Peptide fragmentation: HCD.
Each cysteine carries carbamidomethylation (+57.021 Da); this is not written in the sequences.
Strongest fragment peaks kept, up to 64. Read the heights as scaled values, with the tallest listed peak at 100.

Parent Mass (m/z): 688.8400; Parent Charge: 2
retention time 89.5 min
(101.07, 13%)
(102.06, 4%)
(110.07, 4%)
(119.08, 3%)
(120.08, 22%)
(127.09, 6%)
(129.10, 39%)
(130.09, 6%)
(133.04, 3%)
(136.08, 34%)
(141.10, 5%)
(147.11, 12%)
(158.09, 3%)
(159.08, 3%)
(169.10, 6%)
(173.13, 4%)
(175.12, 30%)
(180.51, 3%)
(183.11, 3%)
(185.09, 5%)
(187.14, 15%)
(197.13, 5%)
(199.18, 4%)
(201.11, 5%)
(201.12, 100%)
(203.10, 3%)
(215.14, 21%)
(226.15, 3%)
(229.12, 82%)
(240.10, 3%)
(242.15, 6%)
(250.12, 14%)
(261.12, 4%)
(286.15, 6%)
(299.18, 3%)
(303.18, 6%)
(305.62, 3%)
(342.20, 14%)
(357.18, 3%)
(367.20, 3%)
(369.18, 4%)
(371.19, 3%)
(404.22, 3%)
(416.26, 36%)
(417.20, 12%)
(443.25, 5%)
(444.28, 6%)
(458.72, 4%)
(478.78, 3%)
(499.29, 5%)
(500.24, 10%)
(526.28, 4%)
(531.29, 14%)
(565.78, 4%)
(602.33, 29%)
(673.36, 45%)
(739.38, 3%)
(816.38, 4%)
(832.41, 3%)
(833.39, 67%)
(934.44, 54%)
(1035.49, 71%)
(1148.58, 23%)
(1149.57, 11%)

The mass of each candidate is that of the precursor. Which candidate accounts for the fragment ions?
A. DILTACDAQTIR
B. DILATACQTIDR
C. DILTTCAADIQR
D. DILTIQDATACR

Answer: C

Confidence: 0.90
Annotated peaks:
m/z 201.12: a2
m/z 229.12: b2
m/z 1035.49: y9
m/z 833.39: y7
m/z 934.44: y8
m/z 673.36: y6
m/z 416.26: y3
m/z 175.12: y1
m/z 602.33: y5
m/z 1148.58: y10
m/z 215.14: internal LT
m/z 187.14: internal LT-CO
m/z 342.20: b3
m/z 531.29: y4
m/z 101.07: Q immonium
m/z 417.20: y7++
m/z 303.18: y2
m/z 242.15: internal IQ
m/z 286.15: y2-NH3
m/z 443.25: b4
m/z 185.09: internal TT-H2O
m/z 197.13: internal LT-H2O
m/z 565.78: y10-H2O++
m/z 458.72: y8-H2O++
m/z 526.28: b5-H2O
m/z 371.19: internal AADI
m/z 357.18: internal DIQ
m/z 133.04: C(cam) immonium
m/z 203.10: internal TT
m/z 158.09: y1-NH3